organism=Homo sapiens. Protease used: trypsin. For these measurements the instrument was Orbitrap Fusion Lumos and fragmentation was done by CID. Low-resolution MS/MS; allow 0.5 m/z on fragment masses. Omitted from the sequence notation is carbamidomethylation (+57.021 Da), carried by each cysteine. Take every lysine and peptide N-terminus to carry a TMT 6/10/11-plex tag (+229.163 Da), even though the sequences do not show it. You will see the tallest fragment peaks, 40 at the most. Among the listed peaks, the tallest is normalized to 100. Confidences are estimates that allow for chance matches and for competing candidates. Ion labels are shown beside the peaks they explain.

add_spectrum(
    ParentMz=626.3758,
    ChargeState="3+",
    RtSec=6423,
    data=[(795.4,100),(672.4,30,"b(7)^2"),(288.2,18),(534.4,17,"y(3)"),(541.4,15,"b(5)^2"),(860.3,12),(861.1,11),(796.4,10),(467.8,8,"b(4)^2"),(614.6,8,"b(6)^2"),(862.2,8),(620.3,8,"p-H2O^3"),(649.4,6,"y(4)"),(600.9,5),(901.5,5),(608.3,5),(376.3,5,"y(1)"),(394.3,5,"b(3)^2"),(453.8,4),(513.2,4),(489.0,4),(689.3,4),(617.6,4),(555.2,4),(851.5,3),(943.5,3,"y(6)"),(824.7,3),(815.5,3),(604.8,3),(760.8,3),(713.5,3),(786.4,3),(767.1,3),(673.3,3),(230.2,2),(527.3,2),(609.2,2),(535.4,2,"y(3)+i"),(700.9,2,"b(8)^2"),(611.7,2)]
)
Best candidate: KLSFFFDGTK (secure)
Formula: C82[13C]12H144N15[15N]3O21
Monoisotopic mass: 1876.1067 Da
Precursor error: -0.6 ppm
Share of listed intensity explained: 32%
Bonds covered: 7 of 9
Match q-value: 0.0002
Protein match: NFATC2-interacting protein (NFATC2IP, Q8NCF5)
Protein positions: 388-397
Neutral mass: 1876.106 Da
Stretches of unproven order: K1-S3